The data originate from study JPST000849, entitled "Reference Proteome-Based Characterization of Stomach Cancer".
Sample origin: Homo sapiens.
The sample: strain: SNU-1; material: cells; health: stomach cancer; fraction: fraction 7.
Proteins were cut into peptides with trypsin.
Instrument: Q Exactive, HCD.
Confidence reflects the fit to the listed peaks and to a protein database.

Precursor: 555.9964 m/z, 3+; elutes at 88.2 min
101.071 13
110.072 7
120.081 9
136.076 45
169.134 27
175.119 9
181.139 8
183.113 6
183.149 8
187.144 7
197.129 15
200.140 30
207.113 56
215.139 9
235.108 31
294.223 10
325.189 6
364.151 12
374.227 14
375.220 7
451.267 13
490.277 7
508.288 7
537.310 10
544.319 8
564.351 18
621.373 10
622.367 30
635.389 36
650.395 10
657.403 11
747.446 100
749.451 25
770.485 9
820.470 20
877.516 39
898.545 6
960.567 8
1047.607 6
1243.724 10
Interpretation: ALHSVLQAVPLNELR(+6) 0.99
Chemical formula: C68[13C]6H126N22O21
Calculated mass: 1664.9669 Da
Precursor mass error: +0.3 ppm
Measured neutral mass: 1664.967 Da
Order taken from the database: A1-V5
Assignments: {"y1 +R(+6)": 181.139, "y2 +L": 294.223, "y4 +NE": 537.310, "y5 +L": 650.395, "y6 +P": 747.446, "y6²⁺": 374.227, "b5": 508.288, "b6 +L": 621.373, "b7²⁺ +Q": 375.220, "b8 +A": 820.470, "b12": 1243.724, "b12²⁺": 622.367, "b5-H2O": 490.277, "b9-H2O²⁺": 451.267, "internal-PLN": 325.189, "imm Q": 101.071, "imm H": 110.072}